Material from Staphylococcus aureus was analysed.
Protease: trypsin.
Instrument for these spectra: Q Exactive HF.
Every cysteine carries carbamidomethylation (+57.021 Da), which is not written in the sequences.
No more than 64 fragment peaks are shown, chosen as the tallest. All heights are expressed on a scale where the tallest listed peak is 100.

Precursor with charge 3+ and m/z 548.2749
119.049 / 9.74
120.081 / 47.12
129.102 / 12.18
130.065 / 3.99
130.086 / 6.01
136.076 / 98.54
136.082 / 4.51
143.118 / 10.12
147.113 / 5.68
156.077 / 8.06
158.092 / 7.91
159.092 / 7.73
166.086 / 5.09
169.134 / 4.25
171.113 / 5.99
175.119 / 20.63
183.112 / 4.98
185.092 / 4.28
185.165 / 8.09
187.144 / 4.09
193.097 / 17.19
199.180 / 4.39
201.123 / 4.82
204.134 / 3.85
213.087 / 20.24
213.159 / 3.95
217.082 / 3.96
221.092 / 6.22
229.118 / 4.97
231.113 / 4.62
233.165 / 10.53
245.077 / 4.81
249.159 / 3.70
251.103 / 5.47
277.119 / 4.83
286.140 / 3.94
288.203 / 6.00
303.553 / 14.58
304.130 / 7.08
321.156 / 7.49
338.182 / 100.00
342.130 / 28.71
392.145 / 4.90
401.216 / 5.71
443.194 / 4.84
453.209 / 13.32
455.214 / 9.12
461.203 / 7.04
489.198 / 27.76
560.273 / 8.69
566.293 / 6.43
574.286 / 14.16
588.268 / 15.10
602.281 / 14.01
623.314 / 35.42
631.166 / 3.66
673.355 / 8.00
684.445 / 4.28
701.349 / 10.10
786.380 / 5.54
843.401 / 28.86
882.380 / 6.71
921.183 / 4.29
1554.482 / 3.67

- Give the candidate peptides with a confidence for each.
  IPDEFVVGYGLDYR (very high)

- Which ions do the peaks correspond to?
  y2: 338.18
imm(Y): 136.08
imm(F): 120.08
y5: 623.31
y7: 843.40
int(PDE): 342.13
int(PDEF): 489.20
y1: 175.12
int(PD): 213.09
int(GY-CO): 193.10
int(PDEFV): 588.27
a5: 574.29
b5: 602.28
y3: 453.21
int(GL-CO): 143.12
b6: 701.35
b4: 455.21
a6: 673.36
y1-NH3: 158.09
y2-NH3: 321.16
y4: 566.29
int(GY): 221.09
int(GL): 171.11
y6: 786.38
int(LD): 229.12
int(DEF): 392.15
int(EF): 277.12
int(LD-CO): 201.12
int(DE): 245.08
int(PD-CO): 185.09
int(DE-CO): 217.08
int(GLD): 286.14

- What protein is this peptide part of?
  Hypoxanthine-guanine phosphoribosyltransferase (hpt, P65827), residues 147 to 160.

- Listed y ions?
  y1, y2, y3, y4, y5, y6 and y7.

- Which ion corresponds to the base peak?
  The peak at m/z 338.182 is the ion y2, which here means the last 2 residues (YR), charge 1+.